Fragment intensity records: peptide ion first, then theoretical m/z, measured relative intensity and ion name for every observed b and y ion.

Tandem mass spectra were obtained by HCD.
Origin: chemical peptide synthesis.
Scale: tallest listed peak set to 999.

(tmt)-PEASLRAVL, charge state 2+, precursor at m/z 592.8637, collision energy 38
132.10; 150 <y1>
231.17; 290 <y2>
442.26; 999 <b6^2>
456.27; 420 <b2>
458.31; 60 <y4>
477.78; 300 <b7^2>
527.30; 639 <b3>
571.39; 90 <y5>
614.33; 679 <b4>
658.42; 80 <y6>
727.42; 320 <b5>
729.46; 450 <y7>
858.50; 130 <y8>

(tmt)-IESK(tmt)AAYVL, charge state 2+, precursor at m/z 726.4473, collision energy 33
231.17; 30 <y2>
343.25; 90 <b1>
458.80; 70 <b4^2>
472.30; 80 <b2>
494.32; 110 <b5^2>
529.83; 420 <b6^2>
559.33; 20 <b3>
611.37; 919 <b7^2>
660.90; 999 <b8^2>
893.57; 20 <y6>
980.60; 60 <y7>
987.62; 10 <b5>
1058.66; 20 <b6>
1109.64; 80 <y8>
1221.72; 10 <b7>

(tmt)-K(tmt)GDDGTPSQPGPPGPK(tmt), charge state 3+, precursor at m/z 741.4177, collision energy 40
237.17; 90 <y2^2>
265.68; 20 <y3^2>
314.21; 310 <y4^2>
362.73; 719 <y5^2>
376.28; 290 <y1>
380.24; 260 <b3^2>
391.24; 20 <y6^2>
437.76; 569 <b4^2>
439.77; 60 <y7^2>
466.27; 70 <b5^2>
473.33; 440 <y2>
516.79; 260 <b6^2>
530.35; 470 <y3>
565.32; 50 <b7^2>
587.43; 120 <b1>
608.83; 180 <b8^2>
627.40; 999 <y4>
672.86; 170 <b9^2>
721.39; 50 <b10^2>
724.46; 480 <y5>
732.39; 40 <y13^2>
749.90; 30 <b11^2>
759.48; 180 <b3>
781.48; 290 <y6>
874.50; 270 <b4>
878.53; 360 <y7>
931.52; 80 <b5>
1216.66; 100 <b8>
1344.72; 100 <b9>

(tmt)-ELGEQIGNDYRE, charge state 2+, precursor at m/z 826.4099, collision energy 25
304.16; 20 <y2>
359.21; 130 <b1>
467.22; 999 <y3>
472.30; 80 <b2>
529.32; 20 <b3>
582.25; 20 <y4>
658.36; 90 <b4>
752.88; 120 <b11^2>
786.42; 80 <b5>
866.40; 30 <y7>
899.50; 90 <b6>
956.53; 20 <b7>
994.46; 40 <y8>
1180.52; 40 <y10>
1185.59; 360 <b9>
1293.61; 40 <y11>

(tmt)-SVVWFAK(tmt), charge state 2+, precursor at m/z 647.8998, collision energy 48
317.20; 909 <b1>
376.28; 370 <y1>
416.27; 999 <b2>
447.31; 350 <y2>
515.34; 739 <b3>
594.38; 280 <y3>
701.42; 180 <b4>
780.46; 150 <y4>
848.49; 70 <b5>
879.53; 40 <y5>
919.52; 20 <b6>
978.60; 20 <y6>

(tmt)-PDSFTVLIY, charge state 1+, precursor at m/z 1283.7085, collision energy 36
442.25; 749 <b2>
529.28; 360 <b3>
676.35; 509 <b4>
777.40; 999 <b5>
876.47; 709 <b6>
989.55; 460 <b7>
1102.63; 70 <b8>

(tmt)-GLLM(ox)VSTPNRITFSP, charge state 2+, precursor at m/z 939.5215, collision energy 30
116.07; 90 <y1>
203.10; 130 <y2>
287.19; 130 <b1>
400.28; 370 <b2>
513.36; 410 <b3>
657.87; 160 <b10^2>
660.40; 190 <b4>
714.42; 100 <b11^2>
720.40; 30 <y6>
759.46; 170 <b5>
764.94; 120 <b12^2>
834.45; 30 <y7>
838.47; 400 <b13^2>
846.50; 90 <b6>
881.99; 999 <b14^2>
931.50; 470 <y8>
947.54; 250 <b7>
1032.55; 110 <y9>
1119.58; 240 <y10>
1158.64; 30 <b9>
1218.65; 150 <y11>
1365.68; 60 <y12>
1478.77; 50 <y13>

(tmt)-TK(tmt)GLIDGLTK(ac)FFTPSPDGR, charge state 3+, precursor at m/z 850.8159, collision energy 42
175.12; 100 <y1>
222.61; 10 <y4^2>
232.14; 999 <y2>
314.66; 20 <y6^2>
331.22; 60 <b1>
344.74; 40 <b2^2>
347.17; 20 <y3>
373.25; 130 <b3^2>
429.79; 260 <b4^2>
444.22; 140 <y4>
486.34; 100 <b5^2>
531.25; 60 <y5>
543.85; 659 <b6^2>
572.36; 430 <b7^2>
628.30; 430 <y6>
628.90; 160 <b8^2>
679.43; 110 <b9^2>
688.48; 60 <b2>
729.35; 140 <y7>
745.50; 70 <b3>
764.48; 60 <b10^2>
838.01; 20 <b11^2>
858.58; 80 <b4>
876.42; 190 <y8>
971.67; 50 <b5>
1023.49; 140 <y9>
1086.69; 150 <b6>
1143.71; 60 <b7>
1193.59; 50 <y10>
1256.80; 40 <b8>
1294.64; 40 <y11>
1357.85; 40 <b9>
1464.75; 40 <y13>

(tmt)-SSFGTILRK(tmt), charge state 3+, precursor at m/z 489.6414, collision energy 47
266.69; 29 <y2^2>
317.20; 371 <b1>
323.23; 29 <y3^2>
376.28; 999 <y1>
379.78; 29 <y4^2>
404.23; 742 <b2>
458.81; 57 <y6^2>
546.32; 29 <b8^2>
551.30; 342 <b3>
575.86; 29 <y8^2>
608.32; 742 <b4>
709.37; 599 <b5>
822.46; 86 <b6>
916.61; 29 <y6>

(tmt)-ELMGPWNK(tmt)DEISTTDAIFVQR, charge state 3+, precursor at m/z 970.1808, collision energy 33
175.12; 509 <y1>
359.21; 609 <b1>
402.25; 80 <y3>
472.30; 539 <b2>
603.34; 519 <b3>
660.36; 579 <b4>
707.90; 90 <b8^2>
733.44; 999 <y6>
765.41; 859 <b9^2>
829.93; 669 <b10^2>
886.48; 150 <b11^2>
926.50; 150 <y14^2>
949.51; 110 <y8>
983.53; 130 <y15^2>
1050.56; 110 <y9>
1088.55; 639 <b15^2>
1124.07; 450 <b16^2>
1125.09; 400 <y17^2>
1137.59; 340 <y10>
1153.60; 380 <y18^2>
1180.61; 310 <b17^2>
1219.12; 290 <y19^2>
1250.67; 160 <y11>
1275.66; 300 <y20^2>
1379.72; 150 <y12>

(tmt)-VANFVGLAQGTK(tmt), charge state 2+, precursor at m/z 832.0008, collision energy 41
329.24; 999 <b1>
376.28; 519 <y1>
400.28; 579 <b2>
477.32; 220 <y2>
514.32; 959 <b3>
534.34; 539 <y3>
661.39; 729 <b4>
662.40; 420 <y4>
733.44; 380 <y5>
760.46; 290 <b5>
817.48; 430 <b6>
846.52; 90 <y6>
903.55; 370 <y7>
930.56; 170 <b7>
1001.60; 90 <b8>
1002.61; 130 <y8>
1129.66; 50 <b9>
1149.68; 40 <y9>
1186.68; 20 <b10>
1263.73; 30 <y10>
1334.76; 40 <y11>

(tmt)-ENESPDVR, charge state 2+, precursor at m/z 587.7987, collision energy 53
175.12; 999 <y1>
274.19; 939 <y2>
359.21; 240 <b1>
473.26; 230 <b2>
486.27; 10 <y4>
573.30; 20 <y5>
602.30; 160 <b3>
689.33; 40 <b4>
901.41; 10 <b6>

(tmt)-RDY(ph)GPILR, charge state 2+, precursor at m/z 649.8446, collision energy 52
175.12; 999 <y1>
288.20; 160 <y2>
386.27; 130 <b1>
401.18; 140 <b4^2>
401.29; 20 <y3>
449.70; 100 <b5^2>
498.34; 70 <y4>
501.30; 90 <b2>
555.36; 70 <y5>
744.33; 20 <b3>
798.39; 60 <y6>
801.35; 80 <b4>
913.42; 20 <y7>